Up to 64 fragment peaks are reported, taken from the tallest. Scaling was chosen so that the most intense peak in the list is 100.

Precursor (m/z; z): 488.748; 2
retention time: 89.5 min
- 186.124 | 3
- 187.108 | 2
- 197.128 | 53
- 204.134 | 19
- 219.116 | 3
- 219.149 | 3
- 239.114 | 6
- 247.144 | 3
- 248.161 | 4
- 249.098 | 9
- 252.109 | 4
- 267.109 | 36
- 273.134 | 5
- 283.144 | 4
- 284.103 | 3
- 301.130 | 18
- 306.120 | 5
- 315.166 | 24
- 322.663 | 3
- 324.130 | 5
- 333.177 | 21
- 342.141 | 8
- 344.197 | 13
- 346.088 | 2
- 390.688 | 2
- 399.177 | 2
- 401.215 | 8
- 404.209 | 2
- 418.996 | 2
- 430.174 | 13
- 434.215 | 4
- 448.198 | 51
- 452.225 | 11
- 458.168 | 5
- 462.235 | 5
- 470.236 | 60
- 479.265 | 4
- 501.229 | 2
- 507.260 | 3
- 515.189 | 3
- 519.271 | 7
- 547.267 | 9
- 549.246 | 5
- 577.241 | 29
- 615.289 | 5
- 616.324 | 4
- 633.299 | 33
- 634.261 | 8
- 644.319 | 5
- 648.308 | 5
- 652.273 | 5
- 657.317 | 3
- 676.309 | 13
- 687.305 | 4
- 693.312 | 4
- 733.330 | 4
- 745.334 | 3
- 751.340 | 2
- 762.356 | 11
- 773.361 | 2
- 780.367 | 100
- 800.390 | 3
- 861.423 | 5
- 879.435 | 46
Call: PVFYHEGK (0.99)
Modifications: none
Calculated mass: 975.4814 Da
Bond coverage: 6 of 7
Neutral mass: 975.481 Da
Residues whose order the peaks leave open: G7-K8
Assigned peaks:
* 204.134 = y2 +GK
* 333.177 = y3 +E
* 470.236 = y4 +H
* 633.299 = y5 +Y
* 780.367 = y6 +F
* 390.688 = y6^2+
* 879.435 = y7 +V
* 197.128 = b2 +PV
* 344.197 = b3 +F
* 507.260 = b4 +Y
* 644.319 = b5 +H
* 322.663 = b5^2+
* 773.361 = b6 +E
* 186.124 = y2-H2O
* 187.108 = y2-NH3
* 315.166 = y3-H2O
* 452.225 = y4-H2O
* 615.289 = y5-H2O
* 762.356 = y6-H2O
* 861.423 = y7-H2O
* 479.265 = a4
* 616.324 = a5
* 219.149 = VF-CO internal
* 239.114 = HE-CO internal
* 247.144 = VF internal
* 249.098 = HE-H2O internal
* 267.109 = HE internal
* 273.134 = YH-CO internal
* 301.130 = YH internal
* 306.120 = HEG-H2O internal
* 324.130 = HEG internal
* 430.174 = YHE internal
* 448.198 = FYH internal
* 547.267 = VFYH internal
* 577.241 = FYHE internal

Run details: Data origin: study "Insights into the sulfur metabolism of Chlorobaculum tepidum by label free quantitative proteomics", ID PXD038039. The sample was obtained from Chlorobaculum tepidum TLS. Experimental condition: material: whole cell lysate; time: 20 hours post incubation. Proteins were subjected to digestion with trypsin. Fragmentation technique: HCD.